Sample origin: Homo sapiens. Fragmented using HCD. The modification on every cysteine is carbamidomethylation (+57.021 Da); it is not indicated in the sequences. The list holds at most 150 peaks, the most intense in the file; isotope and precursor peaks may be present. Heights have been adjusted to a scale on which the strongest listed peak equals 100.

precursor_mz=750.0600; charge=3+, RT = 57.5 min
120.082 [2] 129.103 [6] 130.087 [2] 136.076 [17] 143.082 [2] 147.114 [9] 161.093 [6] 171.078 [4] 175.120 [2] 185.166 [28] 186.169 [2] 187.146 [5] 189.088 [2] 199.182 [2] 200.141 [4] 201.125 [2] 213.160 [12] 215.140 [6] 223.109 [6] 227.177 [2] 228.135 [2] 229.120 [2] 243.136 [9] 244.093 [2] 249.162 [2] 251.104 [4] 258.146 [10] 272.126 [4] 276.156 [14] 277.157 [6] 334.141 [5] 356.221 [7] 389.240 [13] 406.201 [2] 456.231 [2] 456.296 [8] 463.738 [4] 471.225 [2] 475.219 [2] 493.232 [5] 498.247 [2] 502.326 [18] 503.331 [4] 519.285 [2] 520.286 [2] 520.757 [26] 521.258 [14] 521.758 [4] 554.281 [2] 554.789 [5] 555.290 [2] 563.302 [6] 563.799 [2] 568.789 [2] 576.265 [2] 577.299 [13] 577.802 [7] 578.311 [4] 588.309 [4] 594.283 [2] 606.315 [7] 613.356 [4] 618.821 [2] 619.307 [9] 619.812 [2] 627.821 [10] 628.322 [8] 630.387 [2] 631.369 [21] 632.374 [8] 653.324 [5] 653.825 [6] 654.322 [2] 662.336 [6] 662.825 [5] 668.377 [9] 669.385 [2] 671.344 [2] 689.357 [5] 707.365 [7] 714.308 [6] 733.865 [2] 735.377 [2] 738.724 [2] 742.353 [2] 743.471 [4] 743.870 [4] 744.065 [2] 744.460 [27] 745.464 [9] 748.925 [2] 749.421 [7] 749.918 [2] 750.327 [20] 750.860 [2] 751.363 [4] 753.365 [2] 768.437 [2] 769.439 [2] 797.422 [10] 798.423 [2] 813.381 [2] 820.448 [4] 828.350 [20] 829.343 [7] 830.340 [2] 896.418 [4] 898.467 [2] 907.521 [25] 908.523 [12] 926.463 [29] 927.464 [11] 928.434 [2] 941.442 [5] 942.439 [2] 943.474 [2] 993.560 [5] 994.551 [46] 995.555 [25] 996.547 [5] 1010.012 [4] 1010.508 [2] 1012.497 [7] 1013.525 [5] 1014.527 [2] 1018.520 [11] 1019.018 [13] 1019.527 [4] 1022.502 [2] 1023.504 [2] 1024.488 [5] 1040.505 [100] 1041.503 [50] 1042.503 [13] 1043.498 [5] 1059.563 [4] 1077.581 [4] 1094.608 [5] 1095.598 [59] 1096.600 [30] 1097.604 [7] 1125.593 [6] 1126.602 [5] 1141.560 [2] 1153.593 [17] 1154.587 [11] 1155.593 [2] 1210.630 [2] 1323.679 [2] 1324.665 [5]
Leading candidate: LVSRPDEENITSYLQ(deam)LIEK
Match confidence: fairly high
Precursor error: -2.3 ppm | Precursor neutral mass: 2247.158 Da
Peak annotations: y1-H2O 129.103 | y1-NH3 130.087 | imm Y 136.076 | y1 147.114 | int(TS-CO) 161.093 | int(TS-H2O) 171.078 | a2 185.166 | a2 13C 186.169 | int(IT-CO) 187.146 | int(TS) 189.088 | int(LI-CO) 199.182 | int(NI-CO) 200.141 | b2 213.160 | int(IT) 215.140 | int(SY-CO) 223.109 | int(LI) 227.177 | int(NI) 228.135 | int(LQ(deam)) 243.136 | int(EN) 244.093 | int(YL-CO) 249.162 | int(SY) 251.104 | y2-H2O 258.146 | y2 276.156 | int(YL) 277.157 | int(LQ(deam)L) 356.221 | y3 389.240 | int(YLQ(deam)) 406.201 | b4 456.296 | b8(2+) 463.738 | int(SYLQ(deam)) 493.232 | y4 502.326 | y4 13C 503.331 | int(YLQ(deam)L) 519.285 | b9(2+) 520.757 | b9(2+) 13C 521.258 | b9(2+) 13C2 521.758 | b10-NH3(2+) 568.789 | b10(2+) 577.299 | b10(2+) 13C 577.802 | y5-H2O 613.356 | b11-H2O(2+) 618.821 | b11-NH3(2+) 619.307 | b11-NH3(2+) 13C 619.812 | b11(2+) 627.821 | b11(2+) 13C 628.322 | y5 631.369 | y5 13C 632.374 | b12-H2O(2+) 662.336 | b12-NH3(2+) 662.825 | b6 668.377 | b6 13C 669.385 | b12(2+) 671.344 | b13-H2O(2+) 743.870 | precursor-H2O(3+) 744.065 | y6 744.460 | y6 13C 745.464 | b7 797.422 | b7 13C 798.423 | a8 898.467 | y7 907.521 | y7 13C 908.523 | b8 926.463 | b8 13C 927.464 | y8 994.551 | y8 13C 995.555 | y17-NH3(2+) 1010.012 | y17-NH3(2+) 13C 1010.508 | y17(2+) 1018.520 | y17(2+) 13C 1019.018 | y17(2+) 13C2 1019.527 | b9-H2O 1022.502 | b9-H2O 13C 1023.504 | b9 1040.505 | b9 13C 1041.503 | b9 13C2 1042.503 | b9 13C3 1043.498 | y9-H2O 1077.581 | y9 1095.598 | y9 13C 1096.600 | y9 13C2 1097.604 | a10 1125.593 | a10 13C 1126.602 | b10 1153.593 | b10 13C 1154.587 | b10 13C2 1155.593